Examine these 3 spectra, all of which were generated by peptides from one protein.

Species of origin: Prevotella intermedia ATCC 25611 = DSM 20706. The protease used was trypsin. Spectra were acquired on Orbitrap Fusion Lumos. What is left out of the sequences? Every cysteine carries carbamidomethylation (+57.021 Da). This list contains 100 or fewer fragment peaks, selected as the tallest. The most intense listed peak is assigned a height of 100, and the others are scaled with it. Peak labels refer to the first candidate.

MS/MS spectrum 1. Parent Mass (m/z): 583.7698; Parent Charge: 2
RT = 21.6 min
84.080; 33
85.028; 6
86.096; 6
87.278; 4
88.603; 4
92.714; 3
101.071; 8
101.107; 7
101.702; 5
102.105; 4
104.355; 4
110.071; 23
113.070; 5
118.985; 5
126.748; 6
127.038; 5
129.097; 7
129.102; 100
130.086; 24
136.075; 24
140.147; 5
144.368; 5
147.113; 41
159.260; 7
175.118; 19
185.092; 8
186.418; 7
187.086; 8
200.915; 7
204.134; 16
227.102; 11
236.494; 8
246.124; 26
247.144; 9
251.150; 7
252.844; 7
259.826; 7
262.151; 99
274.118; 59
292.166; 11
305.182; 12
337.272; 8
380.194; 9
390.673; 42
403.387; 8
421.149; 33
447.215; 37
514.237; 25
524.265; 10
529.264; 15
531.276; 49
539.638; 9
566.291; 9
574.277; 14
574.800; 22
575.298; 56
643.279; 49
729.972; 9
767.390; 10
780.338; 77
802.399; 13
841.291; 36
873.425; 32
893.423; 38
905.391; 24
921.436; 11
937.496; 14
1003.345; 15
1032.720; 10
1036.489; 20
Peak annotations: 175.118 [y1], 262.151 [y2], 514.237 [y4], 643.279 [y5], 780.338 [y6], 390.673 [y6 2+], 893.423 [y7], 447.215 [y7 2+], 274.118 [b2], 524.265 [b4], 905.391 [b7], 246.124 [a2], 380.194 [int LHE], 86.096 [Imm-L/I], 110.071 [Imm-H]
Call: SWLHEHDSR
Reliability: 99%
Further peaks fit a co-eluting peptide: KYAGVDPETGK, charge 2, m/z 582.80; its peaks: 147.113 [y1], 204.134 [y2], 292.166 [b2], 305.182 [y3], 531.276 [y5], 802.399 [y8], 873.425 [y9], 1036.489 [y10]

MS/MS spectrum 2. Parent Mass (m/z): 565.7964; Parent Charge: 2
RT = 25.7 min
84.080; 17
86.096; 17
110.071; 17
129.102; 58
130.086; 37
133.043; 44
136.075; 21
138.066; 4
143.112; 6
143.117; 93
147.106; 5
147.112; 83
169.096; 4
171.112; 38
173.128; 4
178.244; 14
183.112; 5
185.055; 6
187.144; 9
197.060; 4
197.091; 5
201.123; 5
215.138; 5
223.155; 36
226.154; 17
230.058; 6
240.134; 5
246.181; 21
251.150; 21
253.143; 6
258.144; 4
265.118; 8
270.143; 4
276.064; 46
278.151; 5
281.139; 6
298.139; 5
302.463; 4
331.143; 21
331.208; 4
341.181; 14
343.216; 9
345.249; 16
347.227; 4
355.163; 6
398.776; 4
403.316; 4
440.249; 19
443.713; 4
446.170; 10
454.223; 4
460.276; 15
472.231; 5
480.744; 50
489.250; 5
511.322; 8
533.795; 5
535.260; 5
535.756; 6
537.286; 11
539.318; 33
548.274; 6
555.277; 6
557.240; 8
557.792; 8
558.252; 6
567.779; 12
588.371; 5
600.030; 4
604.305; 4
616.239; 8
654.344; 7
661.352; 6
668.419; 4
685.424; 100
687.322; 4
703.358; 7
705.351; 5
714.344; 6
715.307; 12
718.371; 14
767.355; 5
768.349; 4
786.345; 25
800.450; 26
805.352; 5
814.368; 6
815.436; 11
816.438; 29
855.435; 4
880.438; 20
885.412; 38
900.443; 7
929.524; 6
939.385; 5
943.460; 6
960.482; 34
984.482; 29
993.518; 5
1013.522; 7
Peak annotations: 147.112 [y1], 246.181 [y2], 345.249 [y3], 460.276 [y4], 588.371 [y5], 685.424 [y6], 343.216 [y6 2+], 800.450 [y7], 960.482 [y8], 480.744 [y8 2+], 537.286 [y9 2+], 171.112 [b2], 331.143 [b3], 446.170 [b4], 786.345 [b7], 885.412 [b8], 984.482 [b9], 129.102 [y1-H2O], 130.086 [y1-NH3], 943.460 [y8-NH3], 472.231 [y8-NH3 2+], 143.117 [a2], 226.154 [int PK], 276.064 [int CD], 341.181 [int DPK], 440.249 [int PKDV], 539.318 [int PKDVV], 84.080 [Imm-K-NH3], 86.096 [Imm-L/I], 133.043 [Imm-C(cam)]
Call: GLCDPKDVVK
Reliability: 99%

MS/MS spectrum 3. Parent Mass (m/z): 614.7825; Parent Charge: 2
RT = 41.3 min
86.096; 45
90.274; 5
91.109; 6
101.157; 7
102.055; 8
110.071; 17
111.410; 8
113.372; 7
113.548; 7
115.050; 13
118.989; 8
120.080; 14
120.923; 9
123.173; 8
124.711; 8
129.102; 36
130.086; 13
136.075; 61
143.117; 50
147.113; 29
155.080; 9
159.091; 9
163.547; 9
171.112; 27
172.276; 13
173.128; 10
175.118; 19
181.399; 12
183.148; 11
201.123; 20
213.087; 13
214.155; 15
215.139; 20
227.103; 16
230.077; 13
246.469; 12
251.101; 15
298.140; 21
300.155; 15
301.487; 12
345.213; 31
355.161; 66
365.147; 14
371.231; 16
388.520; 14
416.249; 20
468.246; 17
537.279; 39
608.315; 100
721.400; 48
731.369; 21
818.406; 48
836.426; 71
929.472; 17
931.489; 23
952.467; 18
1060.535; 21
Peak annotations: 175.118 [y1], 537.279 [y5], 608.315 [y6], 721.400 [y7], 836.426 [y8], 115.050 [b2], 230.077 [b3], 818.406 [y8-H2O], 300.155 [int DIA], 86.096 [Imm-L/I], 120.080 [Imm-F], 136.075 [Imm-Y]
Call: GGDYDIASAFGR
Reliability: 99%

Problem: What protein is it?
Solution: Uncharacterized protein (CUB97_09340, A0A2M8MB08).

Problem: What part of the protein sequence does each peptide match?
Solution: GGDYDIASAFGR (121-132), SWLHEHDSR (624-632), GLCDPKDVVK (984-993).

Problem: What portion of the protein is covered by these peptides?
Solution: The peptides include 31 of the 1131 residues of the protein (3%).